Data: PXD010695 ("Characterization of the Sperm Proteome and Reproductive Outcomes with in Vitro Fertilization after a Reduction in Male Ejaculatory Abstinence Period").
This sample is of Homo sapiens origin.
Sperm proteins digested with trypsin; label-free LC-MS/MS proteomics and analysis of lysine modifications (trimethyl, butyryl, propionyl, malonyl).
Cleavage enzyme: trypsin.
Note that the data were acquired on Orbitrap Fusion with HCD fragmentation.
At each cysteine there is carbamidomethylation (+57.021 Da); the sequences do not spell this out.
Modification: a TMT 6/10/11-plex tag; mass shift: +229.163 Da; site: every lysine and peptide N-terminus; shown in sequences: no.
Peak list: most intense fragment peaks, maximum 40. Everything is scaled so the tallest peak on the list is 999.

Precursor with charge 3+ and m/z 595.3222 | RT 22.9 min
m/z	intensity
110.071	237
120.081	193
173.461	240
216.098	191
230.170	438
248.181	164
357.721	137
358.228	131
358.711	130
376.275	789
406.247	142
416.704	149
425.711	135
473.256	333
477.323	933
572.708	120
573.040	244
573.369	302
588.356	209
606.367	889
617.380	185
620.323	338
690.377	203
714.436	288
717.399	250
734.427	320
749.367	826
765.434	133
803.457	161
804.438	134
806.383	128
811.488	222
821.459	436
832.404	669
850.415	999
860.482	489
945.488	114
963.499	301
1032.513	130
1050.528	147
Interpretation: QDFETLSQETK - firm
Mods: only the fixed ones; Molecular formula: C72[13C]8H128N16[15N]2O27; Calculated mass: 1782.9405 Da; Error: +2.4 ppm; Intensity explained: 70%; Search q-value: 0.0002; Protein: Early endosome antigen 1 (EEA1, Q15075); Location: 814-824; Organism: Homo sapiens; Precursor neutral mass: 1782.945 Da; Order not fixed by the main ion series: none
What each peak is:
110.071	237	?
120.081	193	imm F
173.461	240	?
216.098	191	internal-SQ
230.170	438	whole tag
248.181	164	?
357.721	137	?
358.228	131	b1+
358.711	130	y4-H2O++
376.275	789	y1+
406.247	142	?
416.704	149	?
425.711	135	?
473.256	333	b2+
477.323	933	y2+
572.708	120	?
573.040	244	?
573.369	302	?
588.356	209	y3-H2O+
606.367	889	y3+
617.380	185	?
620.323	338	b3+
690.377	203	?
714.436	288	?
717.399	250	y4-NH3+
734.427	320	y4+
749.367	826	b4+
765.434	133	?
803.457	161	?
804.438	134	?
806.383	128	?
811.488	222	?
821.459	436	y5+
832.404	669	b5-H2O+
850.415	999	b5+
860.482	489	?
945.488	114	b6-H2O+
963.499	301	b6+
1032.513	130	b7-H2O+
1050.528	147	b7+